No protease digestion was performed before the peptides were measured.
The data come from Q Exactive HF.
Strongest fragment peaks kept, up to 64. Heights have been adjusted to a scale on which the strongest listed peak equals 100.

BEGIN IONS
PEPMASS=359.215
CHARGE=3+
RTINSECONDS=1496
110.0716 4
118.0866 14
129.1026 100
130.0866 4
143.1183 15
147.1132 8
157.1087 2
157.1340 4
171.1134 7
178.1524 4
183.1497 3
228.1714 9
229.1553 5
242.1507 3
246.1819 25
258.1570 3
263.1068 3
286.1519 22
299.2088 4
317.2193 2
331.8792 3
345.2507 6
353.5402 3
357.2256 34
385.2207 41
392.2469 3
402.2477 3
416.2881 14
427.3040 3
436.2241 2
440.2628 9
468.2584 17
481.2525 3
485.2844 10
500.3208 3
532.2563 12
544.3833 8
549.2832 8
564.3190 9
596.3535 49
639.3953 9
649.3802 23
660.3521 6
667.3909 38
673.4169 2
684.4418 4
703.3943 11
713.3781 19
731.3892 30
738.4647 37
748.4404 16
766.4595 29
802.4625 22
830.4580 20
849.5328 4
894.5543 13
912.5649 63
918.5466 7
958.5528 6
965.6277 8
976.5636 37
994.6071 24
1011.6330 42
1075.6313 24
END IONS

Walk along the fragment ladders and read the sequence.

Precursor m/z 359.215, charge 3+, neutral mass 1074.623 Da.

y series, reading in from the C-terminus, initial value water plus a proton (19.018):
y1 118.0866: +99.0688 = V
y2 246.1819: +128.0953 = K
y3 345.2507: +99.0688 = V
y4 416.2881: +71.0374 = A
y5 544.3833: +128.0952 = K
Gap from the last y ion to MH+: 531.25 = a gap (residues unknown)

Start at 1.007 (a proton) and follow the b series from the N-terminus:
b2 286.1519: +285.1446 = a gap (could be E + R, or V + W, in either order)
b3 385.2207: +99.0688 = V
b4 532.2563: +147.0356 = M(+15.99)
b5 660.3521: +128.0958 = K
b6 731.3892: +71.0371 = A
b7 830.4580: +99.0688 = V
b8 958.5528: +128.0948 = K
(MH+ - H2O) less the final b ion: 99.07 = V

Reading, N- to C-terminus: <gap 285.1446>VM[+15.9949]KAVKV (unresolved stretches are given as masses).

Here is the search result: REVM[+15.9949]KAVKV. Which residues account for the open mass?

The gap of 285.1446 is RE, calculated 285.144.
The peptide's calculated mass is 1074.622 Da.

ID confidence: 99%
Assignments: 118.09 [y_1] | 228.17 [y_2-H2O] | 229.16 [y_2-NH3] | 246.18 [y_2] | 258.16 [a_2] | 286.15 [b_2] | 299.21 [internal-KAV] | 345.25 [y_3] | 353.54 [parent-NH3³⁺] | 357.23 [a_3] | 385.22 [b_3] | 416.29 [y_4] | 427.30 [internal-KAVK] | 468.26 [b_4-CH4SO] | 532.26 [b_4] | 544.38 [y_5] | 596.35 [b_5-CH4SO] | 660.35 [b_5] | 667.39 [b_6-CH4SO] | 703.39 [a_6] | 713.38 [b_6-H2O] | 731.39 [b_6] | 766.46 [b_7-CH4SO] | 802.46 [a_7] | 830.46 [b_7] | 894.55 [b_8-CH4SO] | 958.55 [b_8] | 1075.63 [parent]